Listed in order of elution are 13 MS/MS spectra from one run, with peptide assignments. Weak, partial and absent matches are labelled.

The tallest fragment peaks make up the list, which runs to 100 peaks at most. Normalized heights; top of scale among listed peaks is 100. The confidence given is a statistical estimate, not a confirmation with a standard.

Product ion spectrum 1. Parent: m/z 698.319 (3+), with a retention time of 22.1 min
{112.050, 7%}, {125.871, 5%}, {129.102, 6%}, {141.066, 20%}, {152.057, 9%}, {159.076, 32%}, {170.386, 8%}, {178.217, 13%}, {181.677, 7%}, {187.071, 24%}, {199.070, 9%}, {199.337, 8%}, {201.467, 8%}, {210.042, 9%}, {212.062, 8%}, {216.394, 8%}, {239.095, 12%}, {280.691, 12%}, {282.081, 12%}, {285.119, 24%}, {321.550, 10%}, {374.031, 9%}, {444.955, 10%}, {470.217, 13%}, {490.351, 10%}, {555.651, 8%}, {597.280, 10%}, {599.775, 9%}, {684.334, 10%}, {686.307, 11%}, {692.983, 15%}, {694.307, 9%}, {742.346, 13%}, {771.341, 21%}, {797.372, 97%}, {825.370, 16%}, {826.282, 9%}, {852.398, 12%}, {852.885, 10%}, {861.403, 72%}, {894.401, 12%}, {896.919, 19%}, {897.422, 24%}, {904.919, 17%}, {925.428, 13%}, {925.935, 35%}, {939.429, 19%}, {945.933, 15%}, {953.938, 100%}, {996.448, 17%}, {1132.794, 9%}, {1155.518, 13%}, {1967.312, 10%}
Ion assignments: no ion series assigned
What it could be: unknown

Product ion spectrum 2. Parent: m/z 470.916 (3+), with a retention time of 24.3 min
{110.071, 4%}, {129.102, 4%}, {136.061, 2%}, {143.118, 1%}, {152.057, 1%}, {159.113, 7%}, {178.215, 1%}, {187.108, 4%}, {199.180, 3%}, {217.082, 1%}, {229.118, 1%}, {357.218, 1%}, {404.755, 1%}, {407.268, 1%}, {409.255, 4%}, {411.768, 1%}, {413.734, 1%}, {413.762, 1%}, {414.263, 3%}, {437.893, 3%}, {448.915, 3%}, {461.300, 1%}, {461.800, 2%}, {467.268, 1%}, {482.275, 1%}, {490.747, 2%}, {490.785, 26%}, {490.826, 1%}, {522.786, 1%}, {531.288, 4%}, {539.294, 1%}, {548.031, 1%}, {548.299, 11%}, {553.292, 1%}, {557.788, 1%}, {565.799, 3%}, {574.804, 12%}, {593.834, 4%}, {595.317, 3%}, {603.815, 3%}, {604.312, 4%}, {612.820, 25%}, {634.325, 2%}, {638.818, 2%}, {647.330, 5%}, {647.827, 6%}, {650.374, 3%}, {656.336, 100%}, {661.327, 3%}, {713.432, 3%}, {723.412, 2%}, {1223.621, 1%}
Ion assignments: y(11)²⁺ (656.336), y(8)²⁺ (490.785), y(10)²⁺ (612.820), y(9)²⁺ (548.299), a(2) (159.113), y(11)-NH3²⁺ (647.827), y(11)-H2O²⁺ (647.330), b(2) (187.108), y(10)-NH3²⁺ (604.312), y(10)-H2O²⁺ (603.815), y(11)³⁺ (437.893), y(5) (595.317), y(6) (723.412), y(9)-H2O²⁺ (539.294), y(8)-NH3²⁺ (482.275), int SE (217.082)
What it could be:
  VSEDTRKGTVRY - high, 98%
Elemental formula: C59H99N19O21 | Calculated monoisotopic mass: 1409.7263 Da | Protein match: Nuclear protein localization protein 4 homolog (NPLOC4, Q8TAT6)

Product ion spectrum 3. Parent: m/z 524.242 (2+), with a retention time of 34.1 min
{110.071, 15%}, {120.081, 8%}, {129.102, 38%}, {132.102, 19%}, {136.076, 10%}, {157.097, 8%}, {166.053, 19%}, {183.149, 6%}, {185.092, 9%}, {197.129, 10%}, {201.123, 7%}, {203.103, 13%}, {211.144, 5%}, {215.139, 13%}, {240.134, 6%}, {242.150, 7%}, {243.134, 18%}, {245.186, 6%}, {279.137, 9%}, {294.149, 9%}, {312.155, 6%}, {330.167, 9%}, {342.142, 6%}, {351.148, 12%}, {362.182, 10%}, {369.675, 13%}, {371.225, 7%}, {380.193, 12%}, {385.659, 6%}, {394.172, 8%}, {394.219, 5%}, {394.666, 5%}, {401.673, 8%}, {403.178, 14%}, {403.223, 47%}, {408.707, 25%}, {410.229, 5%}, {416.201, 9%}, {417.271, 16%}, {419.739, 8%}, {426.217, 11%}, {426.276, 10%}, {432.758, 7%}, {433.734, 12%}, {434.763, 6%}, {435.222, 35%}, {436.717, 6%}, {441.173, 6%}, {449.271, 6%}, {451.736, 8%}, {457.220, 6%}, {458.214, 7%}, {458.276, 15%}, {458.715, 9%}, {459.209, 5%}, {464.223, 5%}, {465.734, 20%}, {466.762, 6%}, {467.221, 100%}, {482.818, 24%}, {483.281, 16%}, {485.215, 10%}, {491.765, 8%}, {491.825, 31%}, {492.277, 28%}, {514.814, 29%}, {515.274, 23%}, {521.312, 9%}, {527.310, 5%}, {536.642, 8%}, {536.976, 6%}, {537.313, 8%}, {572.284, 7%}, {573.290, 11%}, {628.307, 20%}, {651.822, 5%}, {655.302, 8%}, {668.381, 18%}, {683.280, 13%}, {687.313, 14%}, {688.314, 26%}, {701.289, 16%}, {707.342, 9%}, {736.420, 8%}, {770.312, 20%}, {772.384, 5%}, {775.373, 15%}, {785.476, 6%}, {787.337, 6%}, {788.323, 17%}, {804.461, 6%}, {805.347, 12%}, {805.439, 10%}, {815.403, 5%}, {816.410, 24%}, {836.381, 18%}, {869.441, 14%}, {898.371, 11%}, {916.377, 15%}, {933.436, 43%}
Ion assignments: b(7)-H2O (770.312), y(1) (132.102), y(2)-NH3 (243.134), b(7) (788.323), b(6) (701.289), imm(H) (110.071), b(8) (916.377), b(6)-H2O (683.280), b(6)²⁺ (351.148), b(8)-H2O (898.371), imm(Y) (136.076), b(4) (485.215), y(3)-NH3 (330.167), b(2) (185.092), a(2) (157.097), y(2)-H2O (242.150), b(7)-H2O²⁺ (385.659), a(4) (457.220), b(6)-H2O²⁺ (342.142), y(4)-NH3 (459.209), b(7)²⁺ (394.666)
What it could be:
  SPYHSESQL - fairly high, 85%
  another sequence or form - very low, 15%
Elemental formula: C45H66N12O17 | Calculated monoisotopic mass: 1046.4669 Da | Protein match: Coiled-coil domain-containing protein 85C (CCDC85C, A6NKD9)

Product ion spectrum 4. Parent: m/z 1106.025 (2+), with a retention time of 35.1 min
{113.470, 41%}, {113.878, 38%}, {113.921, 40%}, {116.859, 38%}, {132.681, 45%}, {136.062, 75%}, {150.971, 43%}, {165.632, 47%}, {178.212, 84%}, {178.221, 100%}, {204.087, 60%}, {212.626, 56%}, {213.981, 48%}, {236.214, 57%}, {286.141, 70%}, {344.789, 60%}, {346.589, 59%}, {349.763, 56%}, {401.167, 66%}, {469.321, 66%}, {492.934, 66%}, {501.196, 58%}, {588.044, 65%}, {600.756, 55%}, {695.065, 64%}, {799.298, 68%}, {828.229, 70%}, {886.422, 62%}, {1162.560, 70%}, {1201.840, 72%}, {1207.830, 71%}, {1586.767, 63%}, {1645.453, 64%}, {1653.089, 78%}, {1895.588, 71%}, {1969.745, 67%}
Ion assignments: no ion series assigned
What it could be: no peptide assigned

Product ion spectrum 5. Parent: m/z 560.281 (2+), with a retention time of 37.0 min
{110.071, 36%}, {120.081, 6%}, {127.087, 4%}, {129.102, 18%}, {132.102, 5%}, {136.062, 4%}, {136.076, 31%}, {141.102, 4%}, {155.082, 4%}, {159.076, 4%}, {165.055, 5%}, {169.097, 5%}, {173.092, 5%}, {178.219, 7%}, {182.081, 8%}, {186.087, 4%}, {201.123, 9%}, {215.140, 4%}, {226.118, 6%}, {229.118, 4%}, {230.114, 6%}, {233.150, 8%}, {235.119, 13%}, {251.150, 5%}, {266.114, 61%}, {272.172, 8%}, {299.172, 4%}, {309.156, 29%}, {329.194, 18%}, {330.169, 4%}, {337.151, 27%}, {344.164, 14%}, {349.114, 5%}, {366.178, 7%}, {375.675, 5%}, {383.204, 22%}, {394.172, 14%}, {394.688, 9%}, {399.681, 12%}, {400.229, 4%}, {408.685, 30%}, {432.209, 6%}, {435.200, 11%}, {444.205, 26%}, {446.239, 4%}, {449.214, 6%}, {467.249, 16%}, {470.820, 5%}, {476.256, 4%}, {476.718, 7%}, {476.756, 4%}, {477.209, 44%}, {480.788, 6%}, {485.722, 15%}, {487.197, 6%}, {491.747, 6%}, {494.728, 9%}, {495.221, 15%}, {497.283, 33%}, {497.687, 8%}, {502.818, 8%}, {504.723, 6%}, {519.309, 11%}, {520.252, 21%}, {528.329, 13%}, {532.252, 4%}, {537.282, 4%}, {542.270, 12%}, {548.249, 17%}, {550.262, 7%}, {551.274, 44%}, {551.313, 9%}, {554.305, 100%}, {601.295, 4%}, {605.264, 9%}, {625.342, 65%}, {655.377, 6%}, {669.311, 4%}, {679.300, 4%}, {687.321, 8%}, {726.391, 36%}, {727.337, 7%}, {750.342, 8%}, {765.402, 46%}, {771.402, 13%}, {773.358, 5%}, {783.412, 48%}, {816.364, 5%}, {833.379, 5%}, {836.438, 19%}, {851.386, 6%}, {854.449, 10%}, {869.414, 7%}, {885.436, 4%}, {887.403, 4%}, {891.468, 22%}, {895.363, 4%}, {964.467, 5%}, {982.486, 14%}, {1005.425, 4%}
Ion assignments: no ion series assigned
What it could be: unidentified

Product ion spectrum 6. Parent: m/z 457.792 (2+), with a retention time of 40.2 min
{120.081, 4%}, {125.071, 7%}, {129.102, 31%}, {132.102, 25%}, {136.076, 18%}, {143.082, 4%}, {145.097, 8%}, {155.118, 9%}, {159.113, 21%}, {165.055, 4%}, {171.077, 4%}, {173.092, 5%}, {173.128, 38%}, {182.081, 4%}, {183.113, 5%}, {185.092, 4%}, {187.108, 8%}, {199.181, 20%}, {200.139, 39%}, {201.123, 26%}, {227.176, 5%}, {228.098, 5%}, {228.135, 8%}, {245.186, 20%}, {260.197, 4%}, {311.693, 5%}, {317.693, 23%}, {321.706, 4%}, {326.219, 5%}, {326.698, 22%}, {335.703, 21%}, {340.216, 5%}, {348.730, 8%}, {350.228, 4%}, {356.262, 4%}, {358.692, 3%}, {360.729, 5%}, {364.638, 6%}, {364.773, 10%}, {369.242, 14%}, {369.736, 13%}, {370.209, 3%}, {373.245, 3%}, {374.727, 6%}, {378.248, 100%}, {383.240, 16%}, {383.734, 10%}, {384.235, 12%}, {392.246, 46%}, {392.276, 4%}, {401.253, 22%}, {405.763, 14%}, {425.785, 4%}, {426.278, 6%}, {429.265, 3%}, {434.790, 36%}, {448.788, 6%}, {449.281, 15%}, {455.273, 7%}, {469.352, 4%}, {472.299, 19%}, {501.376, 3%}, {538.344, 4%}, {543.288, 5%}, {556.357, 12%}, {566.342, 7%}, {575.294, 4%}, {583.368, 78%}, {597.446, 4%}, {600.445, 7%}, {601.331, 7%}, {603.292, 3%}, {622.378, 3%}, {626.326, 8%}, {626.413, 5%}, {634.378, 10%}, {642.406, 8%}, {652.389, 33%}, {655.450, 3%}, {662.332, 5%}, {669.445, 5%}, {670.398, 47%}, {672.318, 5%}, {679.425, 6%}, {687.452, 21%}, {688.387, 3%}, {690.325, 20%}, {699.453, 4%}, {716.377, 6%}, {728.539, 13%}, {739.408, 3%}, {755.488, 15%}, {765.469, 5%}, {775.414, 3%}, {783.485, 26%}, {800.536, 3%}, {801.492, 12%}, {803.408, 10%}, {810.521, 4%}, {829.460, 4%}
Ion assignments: b(5) (583.368), b(6) (670.398), b(7)²⁺ (392.246), a(2) (200.139), b(6)-H2O (652.389), b(7) (783.485), y(1) (132.102), b(6)-H2O²⁺ (326.698), y(6) (687.452), b(6)²⁺ (335.703), y(2) (245.186), b(7)-H2O²⁺ (383.240), a(7) (755.488), p-NH3²⁺ (449.281), b(3) (384.235), b(7)-NH3²⁺ (383.734), a(6) (642.406), b(2) (228.135), b(4) (455.273), b(5)-NH3 (566.342), p-H2O²⁺ (448.788), b(7)-H2O (765.469), y(2)-H2O (227.176), y(6)-H2O (669.445), y(7) (800.536)
What it could be:
  NIRAKSLL - high, 98%
Elemental formula: C40H75N13O11 | Calculated monoisotopic mass: 913.5709 Da | Protein match: Long-chain fatty acid transport protein 2 (SLC27A2, O14975)

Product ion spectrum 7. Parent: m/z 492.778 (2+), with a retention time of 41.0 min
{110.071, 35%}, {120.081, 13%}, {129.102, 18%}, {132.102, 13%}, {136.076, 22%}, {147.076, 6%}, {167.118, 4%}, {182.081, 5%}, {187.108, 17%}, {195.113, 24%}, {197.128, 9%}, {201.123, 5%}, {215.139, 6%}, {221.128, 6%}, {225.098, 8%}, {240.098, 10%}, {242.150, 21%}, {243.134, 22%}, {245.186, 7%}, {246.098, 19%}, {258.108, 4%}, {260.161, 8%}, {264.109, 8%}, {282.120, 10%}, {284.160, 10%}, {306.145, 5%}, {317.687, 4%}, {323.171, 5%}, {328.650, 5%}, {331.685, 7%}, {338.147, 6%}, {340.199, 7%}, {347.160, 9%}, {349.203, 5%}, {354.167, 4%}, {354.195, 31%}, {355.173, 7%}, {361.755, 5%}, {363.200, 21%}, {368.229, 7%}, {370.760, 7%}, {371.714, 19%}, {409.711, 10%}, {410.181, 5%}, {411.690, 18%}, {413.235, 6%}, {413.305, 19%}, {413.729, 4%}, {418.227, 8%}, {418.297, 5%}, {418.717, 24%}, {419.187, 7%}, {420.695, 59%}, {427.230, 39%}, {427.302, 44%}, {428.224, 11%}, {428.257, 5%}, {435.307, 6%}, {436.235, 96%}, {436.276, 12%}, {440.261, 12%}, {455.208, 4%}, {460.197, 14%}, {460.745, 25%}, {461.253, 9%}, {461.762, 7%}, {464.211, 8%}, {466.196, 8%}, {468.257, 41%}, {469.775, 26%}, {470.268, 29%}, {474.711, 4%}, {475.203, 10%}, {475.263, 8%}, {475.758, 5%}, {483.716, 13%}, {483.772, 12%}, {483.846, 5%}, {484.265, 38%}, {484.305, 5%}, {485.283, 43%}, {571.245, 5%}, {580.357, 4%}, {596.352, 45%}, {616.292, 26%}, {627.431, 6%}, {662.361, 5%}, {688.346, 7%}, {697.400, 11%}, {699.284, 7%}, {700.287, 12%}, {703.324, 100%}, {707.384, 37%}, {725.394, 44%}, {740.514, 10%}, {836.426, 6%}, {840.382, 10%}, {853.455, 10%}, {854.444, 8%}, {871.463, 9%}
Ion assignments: b(5) (596.352), b(6) (725.394), b(4) (468.257), b(7)²⁺ (427.230), p-NH3²⁺ (484.265), b(6)-H2O (707.384), b(6)-H2O²⁺ (354.195), b(7)-NH3²⁺ (418.717), y(2)-NH3 (243.134), y(2)-H2O (242.150), b(6)²⁺ (363.200), y(1) (132.102), p-H2O²⁺ (483.772), a(4) (440.261), a(6) (697.400), b(7) (853.455), b(7)-H2O²⁺ (418.227), y(2) (260.161), b(3) (355.173), b(7)-NH3 (836.426), b(3)-NH3 (338.147), y(7)-H2O²⁺ (428.257)
What it could be:
  (pyro)-QSRLKEQL - fairly high, 85%
  another sequence or form - very low, 15%
Elemental formula: C42H73N13O14 | Calculated monoisotopic mass: 983.5400 Da

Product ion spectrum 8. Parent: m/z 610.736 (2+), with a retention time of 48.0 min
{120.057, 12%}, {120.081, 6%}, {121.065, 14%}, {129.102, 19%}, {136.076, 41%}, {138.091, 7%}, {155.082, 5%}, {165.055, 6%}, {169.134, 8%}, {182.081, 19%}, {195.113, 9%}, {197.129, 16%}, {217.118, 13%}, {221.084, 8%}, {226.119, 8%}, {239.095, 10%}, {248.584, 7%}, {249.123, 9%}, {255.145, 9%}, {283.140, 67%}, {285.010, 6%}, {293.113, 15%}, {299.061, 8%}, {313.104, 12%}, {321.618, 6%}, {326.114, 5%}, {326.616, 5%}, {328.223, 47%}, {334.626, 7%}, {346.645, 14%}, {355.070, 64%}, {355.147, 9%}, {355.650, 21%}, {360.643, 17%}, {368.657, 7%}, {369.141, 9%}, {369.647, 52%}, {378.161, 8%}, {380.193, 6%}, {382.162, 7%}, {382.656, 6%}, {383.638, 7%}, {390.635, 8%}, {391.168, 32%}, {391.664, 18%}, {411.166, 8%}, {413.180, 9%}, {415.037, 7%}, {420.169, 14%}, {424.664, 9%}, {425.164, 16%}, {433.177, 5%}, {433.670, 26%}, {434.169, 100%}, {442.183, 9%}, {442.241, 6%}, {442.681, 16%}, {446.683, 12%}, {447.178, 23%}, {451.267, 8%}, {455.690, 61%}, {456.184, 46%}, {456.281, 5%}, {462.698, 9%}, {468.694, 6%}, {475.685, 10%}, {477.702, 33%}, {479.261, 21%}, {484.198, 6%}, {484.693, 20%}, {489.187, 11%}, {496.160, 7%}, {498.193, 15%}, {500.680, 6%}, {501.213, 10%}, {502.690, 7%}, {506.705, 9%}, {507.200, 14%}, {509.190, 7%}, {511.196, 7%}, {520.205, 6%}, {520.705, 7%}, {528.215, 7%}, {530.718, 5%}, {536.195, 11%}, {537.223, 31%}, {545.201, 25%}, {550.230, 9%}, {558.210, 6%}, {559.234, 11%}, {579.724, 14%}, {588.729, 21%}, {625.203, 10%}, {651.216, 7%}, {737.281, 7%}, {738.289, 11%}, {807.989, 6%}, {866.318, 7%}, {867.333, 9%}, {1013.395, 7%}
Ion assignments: no ion series assigned
What it could be: not identified

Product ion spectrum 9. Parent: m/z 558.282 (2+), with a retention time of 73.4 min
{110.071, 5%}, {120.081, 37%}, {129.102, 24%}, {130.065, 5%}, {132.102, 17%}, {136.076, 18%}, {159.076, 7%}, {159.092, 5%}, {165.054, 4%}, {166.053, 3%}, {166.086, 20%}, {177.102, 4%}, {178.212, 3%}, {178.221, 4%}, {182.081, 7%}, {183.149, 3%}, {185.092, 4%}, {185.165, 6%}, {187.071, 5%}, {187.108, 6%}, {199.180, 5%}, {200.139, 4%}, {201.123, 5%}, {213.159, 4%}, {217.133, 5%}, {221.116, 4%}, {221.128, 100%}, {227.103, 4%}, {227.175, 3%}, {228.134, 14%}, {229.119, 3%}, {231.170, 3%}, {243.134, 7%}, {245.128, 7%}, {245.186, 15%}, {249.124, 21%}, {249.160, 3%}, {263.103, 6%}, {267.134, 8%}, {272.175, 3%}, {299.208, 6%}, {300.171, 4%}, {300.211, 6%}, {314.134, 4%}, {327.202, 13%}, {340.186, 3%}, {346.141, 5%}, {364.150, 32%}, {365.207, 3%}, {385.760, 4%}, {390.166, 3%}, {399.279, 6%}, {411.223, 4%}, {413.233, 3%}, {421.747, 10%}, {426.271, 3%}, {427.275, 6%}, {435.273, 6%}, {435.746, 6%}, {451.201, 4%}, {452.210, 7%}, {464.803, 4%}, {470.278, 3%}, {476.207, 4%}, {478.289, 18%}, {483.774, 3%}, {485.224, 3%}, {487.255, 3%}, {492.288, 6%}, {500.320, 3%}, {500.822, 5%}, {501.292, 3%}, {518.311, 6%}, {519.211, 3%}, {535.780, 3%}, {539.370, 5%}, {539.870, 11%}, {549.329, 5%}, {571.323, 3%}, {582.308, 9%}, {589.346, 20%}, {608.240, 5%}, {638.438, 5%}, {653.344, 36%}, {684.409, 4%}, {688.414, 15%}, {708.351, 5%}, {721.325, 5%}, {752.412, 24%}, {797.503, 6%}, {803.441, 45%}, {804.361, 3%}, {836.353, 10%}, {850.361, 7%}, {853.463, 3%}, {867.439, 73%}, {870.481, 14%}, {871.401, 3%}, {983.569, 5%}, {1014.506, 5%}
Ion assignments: a(2) (221.128), y(7) (867.439), y(7)-CH4SO (803.441), imm(F) (120.081), y(5) (653.344), b(3) (364.150), y(6) (752.412), b(2) (249.124), y(5)-CH4SO (589.346), y(1) (132.102), y(6)-CH4SO (688.414), y(4) (582.308), y(4)-CH4SO (518.311), y(3) (435.273), y(8) (1014.506), b(3)-H2O (346.141)
What it could be:
  TFDVAM(ox)RFL - high, 99%
Elemental formula: C51H78N12O14S | Calculated monoisotopic mass: 1114.5481 Da | Protein match: Pyruvate carboxylase, mitochondrial (PC, P11498)

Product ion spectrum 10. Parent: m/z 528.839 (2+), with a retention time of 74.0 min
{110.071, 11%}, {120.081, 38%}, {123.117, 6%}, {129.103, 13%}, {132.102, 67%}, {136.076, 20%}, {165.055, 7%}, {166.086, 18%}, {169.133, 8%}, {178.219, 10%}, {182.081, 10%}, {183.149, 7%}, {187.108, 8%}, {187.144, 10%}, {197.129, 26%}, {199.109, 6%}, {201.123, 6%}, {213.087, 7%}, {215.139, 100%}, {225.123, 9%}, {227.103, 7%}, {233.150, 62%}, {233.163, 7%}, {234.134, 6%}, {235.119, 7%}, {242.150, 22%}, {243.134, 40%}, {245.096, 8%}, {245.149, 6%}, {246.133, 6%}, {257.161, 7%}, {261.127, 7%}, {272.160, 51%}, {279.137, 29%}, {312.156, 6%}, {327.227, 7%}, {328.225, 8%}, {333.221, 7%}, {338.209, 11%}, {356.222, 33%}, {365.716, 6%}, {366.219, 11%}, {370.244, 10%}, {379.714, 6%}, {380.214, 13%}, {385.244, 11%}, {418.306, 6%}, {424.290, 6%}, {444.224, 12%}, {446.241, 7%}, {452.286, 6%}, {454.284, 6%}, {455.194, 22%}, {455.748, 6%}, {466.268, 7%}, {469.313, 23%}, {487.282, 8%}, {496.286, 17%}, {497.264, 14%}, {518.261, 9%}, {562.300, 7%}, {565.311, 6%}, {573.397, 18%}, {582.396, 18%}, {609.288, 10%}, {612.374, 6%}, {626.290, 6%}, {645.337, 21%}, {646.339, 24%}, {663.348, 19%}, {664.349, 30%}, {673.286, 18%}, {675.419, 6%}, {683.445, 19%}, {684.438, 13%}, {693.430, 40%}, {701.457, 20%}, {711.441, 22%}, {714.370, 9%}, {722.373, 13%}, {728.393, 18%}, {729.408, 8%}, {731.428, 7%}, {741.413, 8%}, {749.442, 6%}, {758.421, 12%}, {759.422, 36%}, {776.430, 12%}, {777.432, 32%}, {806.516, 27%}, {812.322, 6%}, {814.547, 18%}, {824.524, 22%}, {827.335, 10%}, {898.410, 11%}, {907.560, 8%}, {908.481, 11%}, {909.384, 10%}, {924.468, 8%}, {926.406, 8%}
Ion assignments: a(2) (215.139), y(1) (132.102), y(2) (233.150), b(6)-H2O (693.430), b(2) (243.134), b(3) (356.222), b(7)-H2O (806.516), int LQKV (469.313), b(6) (711.441), b(7) (824.524), y(6) (701.457), y(6)-H2O (683.445), y(5) (573.397), y(7) (814.547), b(3)-H2O (338.209), int LQK (370.244), b(2)-H2O (225.123), a(3) (328.225), b(8)-H2O (907.560), b(4)-H2O (466.268), b(5) (612.374), b(8)-H2O²⁺ (454.284)
What it could be:
  ELLQKVITL - high, 99%
Elemental formula: C49H89N11O14 | Calculated monoisotopic mass: 1055.6590 Da | Protein match: RAS guanyl-releasing protein 1 (RASGRP1, O95267)

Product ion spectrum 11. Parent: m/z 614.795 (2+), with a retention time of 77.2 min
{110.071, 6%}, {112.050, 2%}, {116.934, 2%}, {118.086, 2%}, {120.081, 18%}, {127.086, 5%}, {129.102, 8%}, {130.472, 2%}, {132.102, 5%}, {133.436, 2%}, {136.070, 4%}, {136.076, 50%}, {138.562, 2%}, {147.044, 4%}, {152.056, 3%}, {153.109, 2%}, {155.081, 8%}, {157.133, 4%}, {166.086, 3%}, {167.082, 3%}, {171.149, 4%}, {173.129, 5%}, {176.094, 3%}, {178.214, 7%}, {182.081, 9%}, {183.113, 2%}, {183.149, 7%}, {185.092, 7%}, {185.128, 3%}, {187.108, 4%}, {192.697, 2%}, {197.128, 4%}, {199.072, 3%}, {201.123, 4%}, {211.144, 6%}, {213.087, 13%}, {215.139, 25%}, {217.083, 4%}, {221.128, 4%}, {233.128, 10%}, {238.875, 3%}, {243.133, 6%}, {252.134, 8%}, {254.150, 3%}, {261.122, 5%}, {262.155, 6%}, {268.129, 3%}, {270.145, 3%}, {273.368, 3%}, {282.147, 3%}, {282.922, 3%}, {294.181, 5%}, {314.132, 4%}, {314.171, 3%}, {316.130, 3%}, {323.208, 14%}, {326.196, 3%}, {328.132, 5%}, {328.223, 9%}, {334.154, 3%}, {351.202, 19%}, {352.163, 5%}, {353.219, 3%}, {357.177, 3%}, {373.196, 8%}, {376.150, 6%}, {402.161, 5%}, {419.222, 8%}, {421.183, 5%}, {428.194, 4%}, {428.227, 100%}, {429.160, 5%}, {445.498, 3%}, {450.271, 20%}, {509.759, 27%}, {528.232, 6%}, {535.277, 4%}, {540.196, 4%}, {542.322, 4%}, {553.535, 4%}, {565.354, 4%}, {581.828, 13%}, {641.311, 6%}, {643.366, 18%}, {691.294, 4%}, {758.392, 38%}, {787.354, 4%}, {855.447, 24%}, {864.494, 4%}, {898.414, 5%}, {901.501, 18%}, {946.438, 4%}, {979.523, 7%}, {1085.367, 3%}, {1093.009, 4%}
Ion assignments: no ion series assigned
What it could be: none found

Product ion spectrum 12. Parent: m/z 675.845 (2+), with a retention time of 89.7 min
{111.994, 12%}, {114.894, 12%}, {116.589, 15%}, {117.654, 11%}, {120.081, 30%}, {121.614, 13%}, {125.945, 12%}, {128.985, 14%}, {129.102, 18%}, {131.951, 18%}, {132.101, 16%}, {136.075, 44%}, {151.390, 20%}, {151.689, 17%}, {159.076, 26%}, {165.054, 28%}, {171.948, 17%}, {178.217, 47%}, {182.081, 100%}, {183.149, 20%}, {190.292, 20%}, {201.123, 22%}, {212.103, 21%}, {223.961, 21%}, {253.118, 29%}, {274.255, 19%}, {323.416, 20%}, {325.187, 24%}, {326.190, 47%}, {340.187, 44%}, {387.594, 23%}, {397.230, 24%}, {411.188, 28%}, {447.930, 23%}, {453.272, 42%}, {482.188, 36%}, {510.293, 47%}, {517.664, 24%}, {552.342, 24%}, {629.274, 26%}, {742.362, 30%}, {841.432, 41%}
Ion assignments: y(1) (182.081), imm(Y) (136.075), int PLE (340.187), int PLEL (453.272), b(8) (841.432), b(7) (742.362), y(2) (253.118), y(4) (411.188), b(6) (629.274), int PLELV (552.342)
What it could be:
  SSDPLELVVTGAY - fairly high, 95%
Elemental formula: C60H95N13O22 | Calculated monoisotopic mass: 1349.6715 Da

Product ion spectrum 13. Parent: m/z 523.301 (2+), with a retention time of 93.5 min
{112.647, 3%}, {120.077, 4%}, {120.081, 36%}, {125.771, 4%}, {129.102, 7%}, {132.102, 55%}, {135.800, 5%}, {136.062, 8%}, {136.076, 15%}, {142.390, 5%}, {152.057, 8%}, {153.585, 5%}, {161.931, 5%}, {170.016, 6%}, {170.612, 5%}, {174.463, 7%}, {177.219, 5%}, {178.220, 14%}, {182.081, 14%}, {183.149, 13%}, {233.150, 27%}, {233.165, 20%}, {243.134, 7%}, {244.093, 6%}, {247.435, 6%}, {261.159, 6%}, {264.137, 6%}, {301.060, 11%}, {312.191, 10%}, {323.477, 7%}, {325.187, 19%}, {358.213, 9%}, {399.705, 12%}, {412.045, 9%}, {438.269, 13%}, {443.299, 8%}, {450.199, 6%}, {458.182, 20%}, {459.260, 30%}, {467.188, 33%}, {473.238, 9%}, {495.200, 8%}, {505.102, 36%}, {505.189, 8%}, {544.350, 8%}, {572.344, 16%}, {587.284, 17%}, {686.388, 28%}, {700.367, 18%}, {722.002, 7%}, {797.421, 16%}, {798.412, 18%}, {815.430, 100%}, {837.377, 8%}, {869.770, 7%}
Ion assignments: b(7) (815.430), y(1) (132.102), imm(F) (120.081), b(4) (459.260), b(6) (686.388), b(7)-H2O (797.421), b(5) (572.344), b(3) (312.191), int PIF (358.213), a(5) (544.350)
What it could be:
  TPIFLNEVL - fairly high, 95%
Elemental formula: C50H80N10O14 | Calculated monoisotopic mass: 1044.5855 Da

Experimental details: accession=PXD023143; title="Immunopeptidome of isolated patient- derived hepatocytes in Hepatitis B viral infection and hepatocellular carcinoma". organism=Homo sapiens. Conditions of this sample: extract: HLA-I bound peptides (immunoprecipitation). The peptides were analyzed without enzymatic digestion. The peptide ions were fragmented by HCD; the mass spectrometer was Orbitrap Fusion Lumos.